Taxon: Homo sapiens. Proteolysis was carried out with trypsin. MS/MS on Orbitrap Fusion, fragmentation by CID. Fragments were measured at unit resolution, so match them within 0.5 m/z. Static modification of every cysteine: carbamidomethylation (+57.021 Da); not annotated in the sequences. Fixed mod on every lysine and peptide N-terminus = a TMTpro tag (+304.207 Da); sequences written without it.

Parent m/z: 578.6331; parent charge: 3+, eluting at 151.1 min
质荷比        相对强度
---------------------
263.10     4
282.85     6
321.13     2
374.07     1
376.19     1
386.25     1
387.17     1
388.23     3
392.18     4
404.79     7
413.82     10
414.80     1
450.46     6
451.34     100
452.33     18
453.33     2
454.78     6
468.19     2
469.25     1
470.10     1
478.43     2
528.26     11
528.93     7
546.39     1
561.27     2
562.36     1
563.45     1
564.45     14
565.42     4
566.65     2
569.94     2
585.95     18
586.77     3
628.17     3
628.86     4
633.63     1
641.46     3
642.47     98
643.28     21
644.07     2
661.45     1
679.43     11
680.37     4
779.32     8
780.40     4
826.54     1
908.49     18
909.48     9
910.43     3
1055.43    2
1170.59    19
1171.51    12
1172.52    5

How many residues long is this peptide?
The peptide is 9 residues long.

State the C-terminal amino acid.
Lysine (K)

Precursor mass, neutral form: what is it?
Take the m/z, subtract 1.00728, multiply what remains by 3, and you get 1732.877 Da.

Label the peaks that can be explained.
451.34 y1, 404.79 y4²⁺, 642.47 b8²⁺, 908.49 b5-H2O, 454.78 b5-H2O²⁺, 528.26 y6²⁺ or b6²⁺, 679.43 y3 or b3, 909.48 b5-H2O M+1

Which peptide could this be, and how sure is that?
M[Oxidation]LNCSENNK (confidence 0.99)